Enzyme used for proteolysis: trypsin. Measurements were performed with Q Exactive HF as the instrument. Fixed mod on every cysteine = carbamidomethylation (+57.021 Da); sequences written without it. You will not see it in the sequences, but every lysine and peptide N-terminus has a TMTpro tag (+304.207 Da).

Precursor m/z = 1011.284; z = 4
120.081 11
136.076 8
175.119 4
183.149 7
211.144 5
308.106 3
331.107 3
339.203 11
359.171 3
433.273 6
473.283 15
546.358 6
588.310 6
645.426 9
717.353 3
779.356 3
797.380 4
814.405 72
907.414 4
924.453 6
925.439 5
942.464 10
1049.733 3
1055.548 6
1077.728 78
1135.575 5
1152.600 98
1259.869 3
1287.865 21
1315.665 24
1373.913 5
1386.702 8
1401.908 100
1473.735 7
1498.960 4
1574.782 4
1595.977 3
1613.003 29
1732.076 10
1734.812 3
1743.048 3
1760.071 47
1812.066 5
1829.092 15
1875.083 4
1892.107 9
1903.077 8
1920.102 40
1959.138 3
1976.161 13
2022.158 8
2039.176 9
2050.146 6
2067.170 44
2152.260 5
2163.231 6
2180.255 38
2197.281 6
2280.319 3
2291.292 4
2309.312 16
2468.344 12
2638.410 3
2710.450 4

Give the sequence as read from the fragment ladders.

Precursor (4+) at m/z 1011.284: neutral mass 4041.107 Da.

Starting from water plus a proton (19.018), the y series reads from the C-terminus:
y1 175.119: +156.101 = R
y(n) 473.283: +298.164 = a stretch of undetermined residues
y(n) 588.310: +115.027 = D
y(n) 717.353: +129.043 = E
y(n) 814.405: +97.052 = P
y(n) 942.464: +128.059 = Q
y(n) 1055.548: +113.084 = L/I
y(n) 1152.600: +97.052 = P
y(n) 1315.665: +163.065 = Y
y(n) 1386.702: +71.037 = A
y(n) 1473.735: +87.033 = S
y(n) 1574.782: +101.047 = T
y(n) 1734.812: +160.030 = C(+57.02)
Step from the final y ion to the whole peptide (MH+): 2307.30 = a stretch of undetermined residues

b ladder, starting at 1.007 for a proton, read from the N-terminus:
b1 433.273: +432.266 = Q with the terminal +304.21
b2 546.358: +113.085 = L/I
b3 645.426: +99.068 = V
b4 1077.728: +432.302 = K(+304.21)
b6 1287.865: +210.137 = a gap that may be L/I + P (this step gives no order)
b7 1401.908: +114.043 = N
b8 1498.960: +97.052 = P
b9 1613.003: +114.043 = N
b10 1760.071: +147.068 = F
b11 1920.102: +160.031 = C(+57.02)
b12 2067.170: +147.068 = F
b13 2180.255: +113.085 = L/I
b15 2468.344: +288.089 = a gap that may be C(+57.02) + Q (this step gives no order)

Given the precursor mass, the b ion at 2180.255 and the y ion at 1734.812 break bonds that are 128.05 apart: Q

The steps fix QLVK<210.137>NPNFCFLQCTSAYPLQPED<298.164>R, where a mass stands for residues that they leave open. L is written for L/I.

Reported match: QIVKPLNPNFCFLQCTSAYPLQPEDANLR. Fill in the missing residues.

210.137 Da is PL, whose residues add up to 210.137.
298.164 Da is ANL, whose residues add up to 298.164.
Peptide mass: 4041.110 Da (calculated).

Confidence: 99%
Fragment assignments:
175.119 y1
473.283 y4
588.310 y5
717.353 y6
814.405 y7
942.464 y8
1055.548 y9
1152.600 y10
1315.665 y11
1386.702 y12
1473.735 y13
1574.782 y14
1734.812 y15
433.273 b1
546.358 b2
645.426 b3
1077.728 b4
1287.865 b6
1401.908 b7
1498.960 b8
1613.003 b9
1760.071 b10
1920.102 b11
2067.170 b12
2180.255 b13
2468.344 b15
797.380 y7-NH3
924.453 y8-H2O
925.439 y8-NH3
1135.575 y10-NH3
1595.977 b9-NH3
1743.048 b10-NH3
1903.077 b11-NH3
2050.146 b12-NH3
2163.231 b13-NH3
2291.292 b14-NH3
2638.410 b17-H2O
2710.450 b18-NH3
1049.733 a4
1259.869 a6
1373.913 a7
1732.076 a10
1892.107 a11
2039.176 a12
2152.260 a13
183.149 internal PL-CO
211.144 internal PL
308.106 internal FC
339.203 internal PLQ
359.171 internal PNF
779.356 internal PNFCFL
120.081 F immonium
136.076 Y immonium